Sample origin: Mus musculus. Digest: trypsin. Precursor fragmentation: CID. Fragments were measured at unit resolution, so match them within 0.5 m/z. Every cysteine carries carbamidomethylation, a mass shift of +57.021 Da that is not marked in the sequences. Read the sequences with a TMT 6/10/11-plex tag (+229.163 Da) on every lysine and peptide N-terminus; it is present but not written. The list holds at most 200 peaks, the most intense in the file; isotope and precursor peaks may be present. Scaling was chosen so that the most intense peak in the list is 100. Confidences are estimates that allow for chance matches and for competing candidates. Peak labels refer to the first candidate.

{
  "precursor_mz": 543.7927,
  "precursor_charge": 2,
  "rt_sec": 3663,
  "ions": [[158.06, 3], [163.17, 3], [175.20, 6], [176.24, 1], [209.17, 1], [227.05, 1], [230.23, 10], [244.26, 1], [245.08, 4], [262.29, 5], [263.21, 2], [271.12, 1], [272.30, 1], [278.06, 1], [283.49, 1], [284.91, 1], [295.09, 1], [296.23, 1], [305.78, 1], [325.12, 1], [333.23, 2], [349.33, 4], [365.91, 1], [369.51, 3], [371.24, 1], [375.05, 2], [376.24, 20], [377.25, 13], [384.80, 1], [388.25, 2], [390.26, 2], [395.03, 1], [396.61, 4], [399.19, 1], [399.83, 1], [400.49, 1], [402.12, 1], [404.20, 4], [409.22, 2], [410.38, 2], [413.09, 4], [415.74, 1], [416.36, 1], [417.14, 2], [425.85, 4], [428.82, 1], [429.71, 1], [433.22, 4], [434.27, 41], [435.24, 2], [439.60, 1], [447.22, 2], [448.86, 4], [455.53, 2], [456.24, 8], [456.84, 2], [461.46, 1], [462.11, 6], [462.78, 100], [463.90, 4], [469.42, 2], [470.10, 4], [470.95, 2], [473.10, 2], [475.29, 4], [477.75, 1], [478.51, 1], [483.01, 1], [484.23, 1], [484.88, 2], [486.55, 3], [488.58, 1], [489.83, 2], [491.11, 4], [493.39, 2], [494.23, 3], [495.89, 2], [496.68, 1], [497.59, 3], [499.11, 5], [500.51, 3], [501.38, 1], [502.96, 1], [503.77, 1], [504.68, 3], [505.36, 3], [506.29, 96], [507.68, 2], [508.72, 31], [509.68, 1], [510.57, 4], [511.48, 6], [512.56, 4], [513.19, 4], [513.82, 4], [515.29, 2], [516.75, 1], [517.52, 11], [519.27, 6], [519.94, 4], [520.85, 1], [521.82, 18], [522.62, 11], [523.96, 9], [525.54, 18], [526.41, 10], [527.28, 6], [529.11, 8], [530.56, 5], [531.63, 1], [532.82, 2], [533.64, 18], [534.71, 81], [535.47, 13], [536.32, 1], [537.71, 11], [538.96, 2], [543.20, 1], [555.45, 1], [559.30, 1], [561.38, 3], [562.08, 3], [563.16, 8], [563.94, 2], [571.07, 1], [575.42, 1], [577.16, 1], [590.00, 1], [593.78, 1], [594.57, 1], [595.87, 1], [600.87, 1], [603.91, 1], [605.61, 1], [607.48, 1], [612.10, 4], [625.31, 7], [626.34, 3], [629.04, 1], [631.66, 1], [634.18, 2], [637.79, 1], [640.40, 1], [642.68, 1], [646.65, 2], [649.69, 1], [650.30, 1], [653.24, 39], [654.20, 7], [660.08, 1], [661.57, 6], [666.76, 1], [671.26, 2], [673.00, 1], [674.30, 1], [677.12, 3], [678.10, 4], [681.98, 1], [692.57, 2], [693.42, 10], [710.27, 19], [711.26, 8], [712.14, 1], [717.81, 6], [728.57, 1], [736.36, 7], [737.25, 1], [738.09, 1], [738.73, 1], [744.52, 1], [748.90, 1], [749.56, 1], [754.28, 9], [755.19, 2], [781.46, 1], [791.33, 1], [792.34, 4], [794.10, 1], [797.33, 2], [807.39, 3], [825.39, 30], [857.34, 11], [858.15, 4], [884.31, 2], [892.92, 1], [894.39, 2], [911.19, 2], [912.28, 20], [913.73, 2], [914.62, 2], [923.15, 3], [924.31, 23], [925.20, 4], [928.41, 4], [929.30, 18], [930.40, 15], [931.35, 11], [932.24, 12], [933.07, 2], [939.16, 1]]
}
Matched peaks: 158.06 y1-NH3, 175.20 y1, 245.08 y2-NH3, 434.27 y4, 435.24 y4+i, 506.29 b2-H2O, 534.71 parent-H2O^2, 563.16 y5, 625.31 a3, 653.24 b3, 654.20 b3+i, 710.27 y6, 711.26 y6+i, 736.36 b4-H2O, 737.25 b4-H2O+i, 754.28 b4, 755.19 b4+i, 807.39 b5-H2O, 825.39 b5, 894.39 b6-H2O, 912.28 b6
Candidate peptides:
* FFETASR	98%
Modifications: only the fixed ones; Theoretical neutral mass: 1085.5708 Da; Error: -0.0 ppm; Cleavages seen: 6 of 6; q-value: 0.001; Protein match: Oligophrenin-1 (Ophn1, Q99J31); Protein's organism: Mus musculus; Residues the ladder does not order: none